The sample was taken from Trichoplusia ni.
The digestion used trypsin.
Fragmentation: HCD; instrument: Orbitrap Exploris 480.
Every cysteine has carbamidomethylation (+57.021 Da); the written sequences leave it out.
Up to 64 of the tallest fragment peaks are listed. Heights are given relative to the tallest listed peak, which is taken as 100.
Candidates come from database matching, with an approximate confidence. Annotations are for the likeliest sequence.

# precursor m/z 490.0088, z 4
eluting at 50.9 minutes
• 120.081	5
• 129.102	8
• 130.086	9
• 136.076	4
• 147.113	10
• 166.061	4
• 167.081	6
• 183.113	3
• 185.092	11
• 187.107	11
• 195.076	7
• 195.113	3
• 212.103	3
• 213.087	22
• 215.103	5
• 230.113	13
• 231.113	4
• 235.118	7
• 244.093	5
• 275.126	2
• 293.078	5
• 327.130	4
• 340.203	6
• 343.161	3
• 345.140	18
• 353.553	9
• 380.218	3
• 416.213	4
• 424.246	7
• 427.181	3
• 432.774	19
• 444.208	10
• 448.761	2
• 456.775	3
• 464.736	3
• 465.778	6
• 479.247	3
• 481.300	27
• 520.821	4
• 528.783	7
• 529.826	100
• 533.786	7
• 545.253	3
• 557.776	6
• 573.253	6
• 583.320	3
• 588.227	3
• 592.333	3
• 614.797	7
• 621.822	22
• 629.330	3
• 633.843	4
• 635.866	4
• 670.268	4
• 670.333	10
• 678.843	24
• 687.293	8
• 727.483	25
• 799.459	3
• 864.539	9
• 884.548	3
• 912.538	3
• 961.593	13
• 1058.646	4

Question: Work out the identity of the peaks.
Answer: 147.11 y1 +K, 727.48 y6, 864.54 y7 +H, 432.77 y7++, 961.59 y8 +P, 481.30 y8++, 1058.65 y9 +P, 529.83 y9++, 353.55 y9+++, 635.87 y11++ +PD, 424.25 y11+++, 230.11 b2 +TQ, 345.14 b3 +D, 444.21 b4 +V, 573.25 b5 +E, 687.29 b6 +N, 129.10 y1-H2O, 130.09 y1-NH3, 520.82 y9-H2O++, 212.10 b2-H2O, 213.09 b2-NH3, 327.13 b3-H2O, 427.18 b4-NH3, 670.27 b6-NH3, 416.21 a4, 545.25 a5, 187.11 internal DV-CO, 195.11 internal PP, 215.10 internal DV, 235.12 internal PH, 244.09 internal QD, 343.16 internal QDV

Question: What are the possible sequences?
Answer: TQDVENPDPPHPRITIK [secure, 99%]